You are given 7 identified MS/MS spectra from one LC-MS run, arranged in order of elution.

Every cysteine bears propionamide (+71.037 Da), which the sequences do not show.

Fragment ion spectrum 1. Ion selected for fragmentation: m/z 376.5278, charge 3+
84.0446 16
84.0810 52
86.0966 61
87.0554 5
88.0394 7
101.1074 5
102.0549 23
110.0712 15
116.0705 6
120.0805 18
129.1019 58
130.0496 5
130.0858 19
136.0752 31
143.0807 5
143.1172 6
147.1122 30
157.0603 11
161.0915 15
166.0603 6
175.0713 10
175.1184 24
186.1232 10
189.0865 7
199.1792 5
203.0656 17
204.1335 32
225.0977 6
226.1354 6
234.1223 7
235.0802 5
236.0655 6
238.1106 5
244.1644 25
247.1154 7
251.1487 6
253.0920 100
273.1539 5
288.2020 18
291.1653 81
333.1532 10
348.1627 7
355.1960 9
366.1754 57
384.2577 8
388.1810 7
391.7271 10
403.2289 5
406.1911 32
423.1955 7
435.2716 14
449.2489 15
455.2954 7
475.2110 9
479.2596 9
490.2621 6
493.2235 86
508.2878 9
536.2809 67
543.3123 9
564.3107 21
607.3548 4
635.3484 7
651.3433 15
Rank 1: DHLLGVSDSGK, probability 99%
Assignments:
84.0446 16 unassigned
84.0810 52 Imm-K-NH3
86.0966 61 Imm-L/I
87.0554 5 unassigned
88.0394 7 a1
101.1074 5 Imm-K
102.0549 23 unassigned
110.0712 15 Imm-H
116.0705 6 unassigned
120.0805 18 unassigned
129.1019 58 y1-H2O
130.0496 5 unassigned
130.0858 19 y1-NH3
136.0752 31 unassigned
143.0807 5 unassigned
143.1172 6 unassigned
147.1122 30 y1
157.0603 11 unassigned
161.0915 15 unassigned
166.0603 6 unassigned
175.0713 10 int. SD-CO
175.1184 24 unassigned
186.1232 10 y2-H2O
189.0865 7 unassigned
199.1792 5 unassigned
203.0656 17 int. SD
204.1335 32 y2
225.0977 6 a2
226.1354 6 unassigned
234.1223 7 unassigned
235.0802 5 b2-H2O
236.0655 6 unassigned
238.1106 5 y5-H2O²⁺
244.1644 25 unassigned
247.1154 7 y5²⁺
251.1487 6 int. HL
253.0920 100 b2
273.1539 5 y3-H2O
288.2020 18 unassigned
291.1653 81 y3
333.1532 10 unassigned
348.1627 7 b3-H2O
355.1960 9 unassigned
366.1754 57 b3
384.2577 8 unassigned
388.1810 7 y4-H2O
391.7271 10 unassigned
403.2289 5 unassigned
406.1911 32 y4
423.1955 7 unassigned
435.2716 14 unassigned
449.2489 15 unassigned
455.2954 7 unassigned
475.2110 9 y5-H2O
479.2596 9 b4
490.2621 6 unassigned
493.2235 86 y5
508.2878 9 a5
536.2809 67 b5
543.3123 9 unassigned
564.3107 21 unassigned
607.3548 4 a6
635.3484 7 b6
651.3433 15 unassigned

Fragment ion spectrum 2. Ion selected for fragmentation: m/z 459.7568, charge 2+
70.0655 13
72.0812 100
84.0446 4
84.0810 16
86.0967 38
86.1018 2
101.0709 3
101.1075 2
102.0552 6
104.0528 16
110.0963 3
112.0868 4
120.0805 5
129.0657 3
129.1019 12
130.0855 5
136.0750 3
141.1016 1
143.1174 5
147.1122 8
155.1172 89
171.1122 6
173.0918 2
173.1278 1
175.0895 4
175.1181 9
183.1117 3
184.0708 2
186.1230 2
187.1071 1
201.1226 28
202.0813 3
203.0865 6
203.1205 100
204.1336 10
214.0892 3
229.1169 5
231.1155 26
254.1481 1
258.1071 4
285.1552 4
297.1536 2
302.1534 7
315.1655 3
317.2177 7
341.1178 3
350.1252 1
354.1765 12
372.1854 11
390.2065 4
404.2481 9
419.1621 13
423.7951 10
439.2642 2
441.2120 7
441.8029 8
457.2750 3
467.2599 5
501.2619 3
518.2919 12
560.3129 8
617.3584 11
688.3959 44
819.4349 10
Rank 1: VMAVNSIGK, probability 99%
Assignments:
70.0655 13 unassigned
72.0812 100 Imm-V
84.0446 4 unassigned
84.0810 16 Imm-K-NH3
86.0967 38 Imm-L/I
86.1018 2 unassigned
101.0709 3 unassigned
101.1075 2 Imm-K
102.0552 6 unassigned
104.0528 16 Imm-M
110.0963 3 unassigned
112.0868 4 unassigned
120.0805 5 unassigned
129.0657 3 unassigned
129.1019 12 y1-H2O
130.0855 5 y1-NH3
136.0750 3 unassigned
141.1016 1 unassigned
143.1174 5 int. AV-CO
147.1122 8 y1
155.1172 89 unassigned
171.1122 6 int. AV
173.0918 2 unassigned
173.1278 1 int. SI-CO
175.0895 4 unassigned
175.1181 9 unassigned
183.1117 3 int. SI-H2O
184.0708 2 int. NS-H2O
186.1230 2 y2-H2O
187.1071 1 y2-NH3
201.1226 28 int. SI
202.0813 3 int. NS
203.0865 6 unassigned
203.1205 100 a2
204.1336 10 y2
214.0892 3 unassigned
229.1169 5 unassigned
231.1155 26 b2
254.1481 1 unassigned
258.1071 4 unassigned
285.1552 4 int. AVN
297.1536 2 int. NSI-H2O
302.1534 7 b3
315.1655 3 int. NSI
317.2177 7 y3
341.1178 3 unassigned
350.1252 1 unassigned
354.1765 12 unassigned
372.1854 11 int. AVNS
390.2065 4 unassigned
404.2481 9 y4
419.1621 13 unassigned
423.7951 10 unassigned
439.2642 2 unassigned
441.2120 7 unassigned
441.8029 8 unassigned
457.2750 3 unassigned
467.2599 5 unassigned
501.2619 3 y5-NH3
518.2919 12 y5
560.3129 8 unassigned
617.3584 11 y6
688.3959 44 y7
819.4349 10 y8

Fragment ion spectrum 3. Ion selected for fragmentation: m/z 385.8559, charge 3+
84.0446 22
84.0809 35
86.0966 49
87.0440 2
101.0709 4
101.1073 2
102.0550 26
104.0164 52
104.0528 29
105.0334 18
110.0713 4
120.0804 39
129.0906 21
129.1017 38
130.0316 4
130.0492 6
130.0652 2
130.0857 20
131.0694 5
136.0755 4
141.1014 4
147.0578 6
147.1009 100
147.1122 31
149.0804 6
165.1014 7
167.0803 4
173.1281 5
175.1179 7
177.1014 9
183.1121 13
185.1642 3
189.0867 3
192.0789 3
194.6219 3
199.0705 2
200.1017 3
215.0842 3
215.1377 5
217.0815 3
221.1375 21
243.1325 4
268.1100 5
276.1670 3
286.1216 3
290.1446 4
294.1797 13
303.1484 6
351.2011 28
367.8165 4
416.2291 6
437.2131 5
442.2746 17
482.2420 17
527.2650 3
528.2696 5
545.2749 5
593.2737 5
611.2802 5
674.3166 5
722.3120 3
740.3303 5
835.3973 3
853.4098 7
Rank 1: CKLEEMGFK, probability 99%
Assignments:
84.0446 22 Imm-E-H2O
84.0809 35 Imm-K-NH3
86.0966 49 Imm-L/I
87.0440 2 unassigned
101.0709 4 unassigned
101.1073 2 Imm-K
102.0550 26 Imm-E
104.0164 52 unassigned
104.0528 29 Imm-M
105.0334 18 unassigned
110.0713 4 unassigned
120.0804 39 Imm-F
129.0906 21 unassigned
129.1017 38 y1-H2O
130.0316 4 unassigned
130.0492 6 unassigned
130.0652 2 unassigned
130.0857 20 y1-NH3
131.0694 5 unassigned
136.0755 4 unassigned
141.1014 4 unassigned
147.0578 6 a1
147.1009 100 unassigned
147.1122 31 y1
149.0804 6 unassigned
165.1014 7 unassigned
167.0803 4 unassigned
173.1281 5 unassigned
175.1179 7 unassigned
177.1014 9 unassigned
183.1121 13 unassigned
185.1642 3 unassigned
189.0867 3 unassigned
192.0789 3 unassigned
194.6219 3 unassigned
199.0705 2 unassigned
200.1017 3 unassigned
215.0842 3 unassigned
215.1377 5 unassigned
217.0815 3 unassigned
221.1375 21 unassigned
243.1325 4 unassigned
268.1100 5 unassigned
276.1670 3 unassigned
286.1216 3 b2-NH3
290.1446 4 unassigned
294.1797 13 y2
303.1484 6 b2
351.2011 28 y3
367.8165 4 unassigned
416.2291 6 b3
437.2131 5 unassigned
442.2746 17 unassigned
482.2420 17 y4
527.2650 3 b4-H2O
528.2696 5 unassigned
545.2749 5 b4
593.2737 5 y5-H2O
611.2802 5 y5
674.3166 5 b5
722.3120 3 y6-H2O
740.3303 5 y6
835.3973 3 y7-H2O
853.4098 7 y7

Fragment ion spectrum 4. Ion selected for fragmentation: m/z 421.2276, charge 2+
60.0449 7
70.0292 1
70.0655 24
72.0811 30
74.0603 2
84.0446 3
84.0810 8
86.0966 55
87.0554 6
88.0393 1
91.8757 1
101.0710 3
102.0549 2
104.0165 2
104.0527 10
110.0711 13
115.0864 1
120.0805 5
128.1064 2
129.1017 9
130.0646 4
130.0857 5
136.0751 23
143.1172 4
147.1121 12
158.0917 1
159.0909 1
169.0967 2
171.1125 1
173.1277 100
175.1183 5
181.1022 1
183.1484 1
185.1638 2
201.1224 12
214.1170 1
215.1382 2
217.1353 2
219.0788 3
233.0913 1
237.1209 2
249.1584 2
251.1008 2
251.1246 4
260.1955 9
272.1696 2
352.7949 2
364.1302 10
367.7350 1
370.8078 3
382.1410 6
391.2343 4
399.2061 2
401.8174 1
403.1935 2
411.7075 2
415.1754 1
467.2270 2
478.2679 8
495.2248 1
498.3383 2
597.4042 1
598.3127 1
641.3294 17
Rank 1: SLYSMIK, probability 99%
Assignments:
60.0449 7 a1
70.0292 1 unassigned
70.0655 24 unassigned
72.0811 30 unassigned
74.0603 2 unassigned
84.0446 3 unassigned
84.0810 8 Imm-K-NH3
86.0966 55 Imm-L/I
87.0554 6 unassigned
88.0393 1 unassigned
91.8757 1 unassigned
101.0710 3 unassigned
102.0549 2 unassigned
104.0165 2 unassigned
104.0527 10 Imm-M
110.0711 13 unassigned
115.0864 1 unassigned
120.0805 5 unassigned
128.1064 2 unassigned
129.1017 9 y1-H2O
130.0646 4 unassigned
130.0857 5 y1-NH3
136.0751 23 Imm-Y
143.1172 4 unassigned
147.1121 12 y1
158.0917 1 unassigned
159.0909 1 unassigned
169.0967 2 unassigned
171.1125 1 unassigned
173.1277 100 a2
175.1183 5 unassigned
181.1022 1 unassigned
183.1484 1 unassigned
185.1638 2 unassigned
201.1224 12 b2
214.1170 1 unassigned
215.1382 2 unassigned
217.1353 2 unassigned
219.0788 3 int. SM
233.0913 1 int. YS-H2O
237.1209 2 unassigned
249.1584 2 unassigned
251.1008 2 int. YS
251.1246 4 unassigned
260.1955 9 y2
272.1696 2 unassigned
352.7949 2 unassigned
364.1302 10 int. YSM-H2O
367.7350 1 unassigned
370.8078 3 unassigned
382.1410 6 int. YSM
391.2343 4 y3
399.2061 2 unassigned
401.8174 1 unassigned
403.1935 2 unassigned
411.7075 2 unassigned
415.1754 1 unassigned
467.2270 2 unassigned
478.2679 8 y4
495.2248 1 int. LYSM
498.3383 2 unassigned
597.4042 1 unassigned
598.3127 1 unassigned
641.3294 17 y5

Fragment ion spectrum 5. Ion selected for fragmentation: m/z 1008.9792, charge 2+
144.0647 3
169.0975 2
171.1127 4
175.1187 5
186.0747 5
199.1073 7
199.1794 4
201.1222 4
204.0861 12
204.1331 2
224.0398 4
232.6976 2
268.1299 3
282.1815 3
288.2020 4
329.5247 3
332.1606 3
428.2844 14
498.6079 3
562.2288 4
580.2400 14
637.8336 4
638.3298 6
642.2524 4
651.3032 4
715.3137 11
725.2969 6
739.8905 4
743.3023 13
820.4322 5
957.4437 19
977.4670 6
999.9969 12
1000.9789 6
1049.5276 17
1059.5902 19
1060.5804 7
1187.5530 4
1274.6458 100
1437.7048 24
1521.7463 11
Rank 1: TPSFM(ox)YPQGTASSQMVLR, probability 90%
Assignments:
144.0647 3 unassigned
169.0975 2 unassigned
171.1127 4 a2
175.1187 5 y1
186.0747 5 unassigned
199.1073 7 b2
199.1794 4 unassigned
201.1222 4 unassigned
204.0861 12 unassigned
204.1331 2 unassigned
224.0398 4 unassigned
232.6976 2 unassigned
268.1299 3 b3-H2O
282.1815 3 unassigned
288.2020 4 y2
329.5247 3 unassigned
332.1606 3 int. PSF
428.2844 14 unassigned
498.6079 3 unassigned
562.2288 4 b5-H2O
580.2400 14 b5
637.8336 4 y12²⁺
638.3298 6 y12²⁺ isotope
642.2524 4 int. PSFM(ox)Y
651.3032 4 unassigned
715.3137 11 a6
725.2969 6 b6-H2O
739.8905 4 unassigned
743.3023 13 b6
820.4322 5 y7
957.4437 19 unassigned
977.4670 6 unassigned
999.9969 12 unassigned
1000.9789 6 unassigned
1049.5276 17 y10
1059.5902 19 unassigned
1060.5804 7 unassigned
1187.5530 4 unassigned
1274.6458 100 y12
1437.7048 24 y13
1521.7463 11 unassigned

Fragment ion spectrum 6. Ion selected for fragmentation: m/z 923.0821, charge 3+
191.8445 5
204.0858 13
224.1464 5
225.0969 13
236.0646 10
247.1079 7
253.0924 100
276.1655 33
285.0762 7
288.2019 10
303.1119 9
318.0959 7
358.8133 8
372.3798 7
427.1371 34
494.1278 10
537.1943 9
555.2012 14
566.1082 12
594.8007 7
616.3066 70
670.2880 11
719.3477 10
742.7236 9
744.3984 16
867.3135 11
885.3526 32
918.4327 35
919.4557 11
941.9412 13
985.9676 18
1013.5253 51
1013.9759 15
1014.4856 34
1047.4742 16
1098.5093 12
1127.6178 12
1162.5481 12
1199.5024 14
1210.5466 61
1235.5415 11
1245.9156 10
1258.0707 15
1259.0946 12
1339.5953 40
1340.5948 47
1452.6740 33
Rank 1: DHCQWGSPFSVIEYECKPNETR, probability 99%
Assignments:
191.8445 5 unassigned
204.0858 13 unassigned
224.1464 5 unassigned
225.0969 13 a2
236.0646 10 unassigned
247.1079 7 unassigned
253.0924 100 b2
276.1655 33 y2
285.0762 7 unassigned
288.2019 10 unassigned
303.1119 9 int. CQ
318.0959 7 unassigned
358.8133 8 unassigned
372.3798 7 unassigned
427.1371 34 b3
494.1278 10 unassigned
537.1943 9 b4-H2O
555.2012 14 b4
566.1082 12 unassigned
594.8007 7 unassigned
616.3066 70 y5
670.2880 11 y10²⁺
719.3477 10 unassigned
742.7236 9 unassigned
744.3984 16 y6
867.3135 11 b7-H2O
885.3526 32 unassigned
918.4327 35 y7
919.4557 11 unassigned
941.9412 13 y15²⁺
985.9676 18 unassigned
1013.5253 51 unassigned
1013.9759 15 y17²⁺
1014.4856 34 y17²⁺ isotope
1047.4742 16 y8
1098.5093 12 y18-NH3²⁺
1127.6178 12 unassigned
1162.5481 12 y19-NH3²⁺
1199.5024 14 unassigned
1210.5466 61 y9
1235.5415 11 unassigned
1245.9156 10 unassigned
1258.0707 15 y20²⁺
1259.0946 12 unassigned
1339.5953 40 y10
1340.5948 47 y10 isotope
1452.6740 33 y11

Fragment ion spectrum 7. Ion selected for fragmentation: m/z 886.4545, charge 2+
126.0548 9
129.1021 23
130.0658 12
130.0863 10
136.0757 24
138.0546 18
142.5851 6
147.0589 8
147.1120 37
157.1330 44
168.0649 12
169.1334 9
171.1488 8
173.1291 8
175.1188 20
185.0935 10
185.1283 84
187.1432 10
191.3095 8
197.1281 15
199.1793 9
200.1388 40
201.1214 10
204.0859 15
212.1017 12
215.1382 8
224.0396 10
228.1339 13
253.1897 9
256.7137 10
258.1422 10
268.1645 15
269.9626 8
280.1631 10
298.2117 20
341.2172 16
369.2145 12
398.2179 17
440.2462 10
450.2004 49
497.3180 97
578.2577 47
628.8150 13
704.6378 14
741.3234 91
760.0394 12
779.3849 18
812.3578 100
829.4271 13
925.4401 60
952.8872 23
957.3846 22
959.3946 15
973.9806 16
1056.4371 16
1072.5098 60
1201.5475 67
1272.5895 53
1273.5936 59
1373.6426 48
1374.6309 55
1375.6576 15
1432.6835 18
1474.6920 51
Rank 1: LALTTAEFLAYQCEK, probability 99%
Assignments:
126.0548 9 unassigned
129.1021 23 y1-H2O
130.0658 12 unassigned
130.0863 10 y1-NH3
136.0757 24 Imm-Y
138.0546 18 unassigned
142.5851 6 unassigned
147.0589 8 unassigned
147.1120 37 y1
157.1330 44 a2
168.0649 12 unassigned
169.1334 9 unassigned
171.1488 8 unassigned
173.1291 8 unassigned
175.1188 20 unassigned
185.0935 10 unassigned
185.1283 84 b2
187.1432 10 int. LT-CO
191.3095 8 unassigned
197.1281 15 int. LT-H2O
199.1793 9 unassigned
200.1388 40 unassigned
201.1214 10 unassigned
204.0859 15 unassigned
212.1017 12 unassigned
215.1382 8 int. LT
224.0396 10 unassigned
228.1339 13 unassigned
253.1897 9 unassigned
256.7137 10 unassigned
258.1422 10 y2-H2O
268.1645 15 unassigned
269.9626 8 unassigned
280.1631 10 unassigned
298.2117 20 b3
341.2172 16 unassigned
369.2145 12 unassigned
398.2179 17 unassigned
440.2462 10 unassigned
450.2004 49 y3
497.3180 97 unassigned
578.2577 47 y4
628.8150 13 unassigned
704.6378 14 unassigned
741.3234 91 y5
760.0394 12 unassigned
779.3849 18 unassigned
812.3578 100 y6
829.4271 13 unassigned
925.4401 60 y7
952.8872 23 unassigned
957.3846 22 unassigned
959.3946 15 unassigned
973.9806 16 unassigned
1056.4371 16 unassigned
1072.5098 60 y8
1201.5475 67 y9
1272.5895 53 y10
1273.5936 59 y10 isotope
1373.6426 48 y11
1374.6309 55 unassigned
1375.6576 15 unassigned
1432.6835 18 unassigned
1474.6920 51 y12

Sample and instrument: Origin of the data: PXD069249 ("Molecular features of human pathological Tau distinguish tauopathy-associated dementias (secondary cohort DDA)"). Sample organism: Homo sapiens. Recorded for this sample: material: brain tissue, Brodmann area 39; extract: sarkosyl-insoluble fraction; clinical group: Pick's disease. The digest was prepared with trypsin. These are HCD spectra acquired on Q Exactive HF.